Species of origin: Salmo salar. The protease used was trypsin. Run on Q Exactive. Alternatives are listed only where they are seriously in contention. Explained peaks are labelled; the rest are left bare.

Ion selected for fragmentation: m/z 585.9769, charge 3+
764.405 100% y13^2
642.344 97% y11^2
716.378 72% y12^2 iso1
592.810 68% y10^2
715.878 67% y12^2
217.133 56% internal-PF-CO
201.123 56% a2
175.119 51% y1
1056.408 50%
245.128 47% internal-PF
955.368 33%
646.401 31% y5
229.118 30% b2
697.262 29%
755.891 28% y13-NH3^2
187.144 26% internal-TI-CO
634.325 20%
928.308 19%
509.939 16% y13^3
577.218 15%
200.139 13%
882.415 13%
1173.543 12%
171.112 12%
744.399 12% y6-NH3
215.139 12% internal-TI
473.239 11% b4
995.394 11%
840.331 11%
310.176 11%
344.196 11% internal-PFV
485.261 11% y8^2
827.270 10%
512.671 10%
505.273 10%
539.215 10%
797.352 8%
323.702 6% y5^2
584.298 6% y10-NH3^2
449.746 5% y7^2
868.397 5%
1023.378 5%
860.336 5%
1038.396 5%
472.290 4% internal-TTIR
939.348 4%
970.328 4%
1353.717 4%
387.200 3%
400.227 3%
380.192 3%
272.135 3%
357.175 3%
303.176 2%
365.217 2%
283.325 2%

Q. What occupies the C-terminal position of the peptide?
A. That is arginine (R).

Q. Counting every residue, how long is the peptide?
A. It contains 15 residues.

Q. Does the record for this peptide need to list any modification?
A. The answer is no.

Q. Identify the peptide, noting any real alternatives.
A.
1. VEPFVSQAHDTTIRR - 0.99